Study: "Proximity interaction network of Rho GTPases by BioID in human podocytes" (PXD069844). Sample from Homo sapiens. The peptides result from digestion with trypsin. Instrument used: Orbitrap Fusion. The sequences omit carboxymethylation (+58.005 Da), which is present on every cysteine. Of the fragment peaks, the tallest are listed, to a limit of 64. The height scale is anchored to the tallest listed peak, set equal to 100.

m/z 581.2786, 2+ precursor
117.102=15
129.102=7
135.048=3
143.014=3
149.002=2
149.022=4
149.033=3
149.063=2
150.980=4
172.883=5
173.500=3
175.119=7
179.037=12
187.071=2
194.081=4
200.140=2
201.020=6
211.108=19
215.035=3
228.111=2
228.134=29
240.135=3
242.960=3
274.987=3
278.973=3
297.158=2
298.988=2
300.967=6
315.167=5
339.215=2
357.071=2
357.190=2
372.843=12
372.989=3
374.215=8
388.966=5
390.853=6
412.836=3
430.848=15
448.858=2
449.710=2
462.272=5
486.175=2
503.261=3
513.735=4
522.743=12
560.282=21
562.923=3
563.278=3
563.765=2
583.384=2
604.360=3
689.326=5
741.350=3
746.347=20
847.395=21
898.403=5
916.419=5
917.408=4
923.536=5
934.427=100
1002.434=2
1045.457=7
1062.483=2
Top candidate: VQSTGEGEAQR, 0.99
Modified residues: none; Formula: C45H76N16O20; Monoisotopic mass: 1160.5422 Da; Explained intensity: 59%; Bond coverage: 9 of 10; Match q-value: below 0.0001; Organism: Homo sapiens; Residues whose order the peaks leave open: A9-Q10
Fragment assignments: 175.119 [y1 +R] | 374.215 [y3 +AQ] | 503.261 [y4 +E] | 560.282 [y5 +G] | 689.326 [y6 +E] | 746.347 [y7 +G] | 847.395 [y8 +T] | 934.427 [y9 +S] | 1062.483 [y10 +Q] | 228.134 [b2 +VQ] | 315.167 [b3 +S] | 357.190 [y3-NH3] | 916.419 [y9-H2O] | 917.408 [y9-NH3] | 1045.457 [y10-NH3] | 522.743 [y10-H2O(2+)] | 211.108 [b2-NH3] | 297.158 [b3-H2O] | 200.140 [a2] | 187.071 [GE internal]